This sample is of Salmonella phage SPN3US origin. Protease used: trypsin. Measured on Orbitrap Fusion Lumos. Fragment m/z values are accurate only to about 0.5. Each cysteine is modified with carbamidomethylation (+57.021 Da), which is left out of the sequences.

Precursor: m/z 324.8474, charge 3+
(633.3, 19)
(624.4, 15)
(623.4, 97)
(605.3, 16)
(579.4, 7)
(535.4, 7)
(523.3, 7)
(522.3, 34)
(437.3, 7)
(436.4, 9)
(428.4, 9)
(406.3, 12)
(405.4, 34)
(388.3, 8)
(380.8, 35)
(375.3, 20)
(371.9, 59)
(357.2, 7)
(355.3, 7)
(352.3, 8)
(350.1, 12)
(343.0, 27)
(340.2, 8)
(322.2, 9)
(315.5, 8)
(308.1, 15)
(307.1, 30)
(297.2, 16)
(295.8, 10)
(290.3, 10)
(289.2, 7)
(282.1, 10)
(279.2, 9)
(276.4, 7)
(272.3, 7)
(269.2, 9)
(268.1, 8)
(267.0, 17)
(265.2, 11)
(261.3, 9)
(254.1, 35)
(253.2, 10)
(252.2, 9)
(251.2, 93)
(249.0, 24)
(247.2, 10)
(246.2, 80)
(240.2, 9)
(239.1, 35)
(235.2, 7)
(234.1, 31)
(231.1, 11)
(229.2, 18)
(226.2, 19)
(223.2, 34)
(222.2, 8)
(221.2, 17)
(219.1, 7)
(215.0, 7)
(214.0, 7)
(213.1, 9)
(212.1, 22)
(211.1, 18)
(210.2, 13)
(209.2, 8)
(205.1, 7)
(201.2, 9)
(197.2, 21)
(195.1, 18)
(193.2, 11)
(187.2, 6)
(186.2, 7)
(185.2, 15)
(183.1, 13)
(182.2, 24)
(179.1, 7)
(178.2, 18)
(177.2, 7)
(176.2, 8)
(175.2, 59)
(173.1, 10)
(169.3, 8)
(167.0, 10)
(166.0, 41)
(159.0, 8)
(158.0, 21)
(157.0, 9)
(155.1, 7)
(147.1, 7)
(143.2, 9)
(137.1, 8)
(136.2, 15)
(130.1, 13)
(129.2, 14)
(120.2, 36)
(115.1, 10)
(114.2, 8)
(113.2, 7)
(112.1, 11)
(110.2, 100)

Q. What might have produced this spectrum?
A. VLHTFEAR, probability 0.99

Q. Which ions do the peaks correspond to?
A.
110.2: imm H
120.2: imm F
175.2: y1
185.2: a2
226.2: b4++
246.2: y2
375.3: y3
380.8: y6++
522.3: y4
523.3: y4 isotope
623.4: y5
624.4: y5 isotope

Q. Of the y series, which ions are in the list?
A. y1, y2, y3, y4, y5 and y6.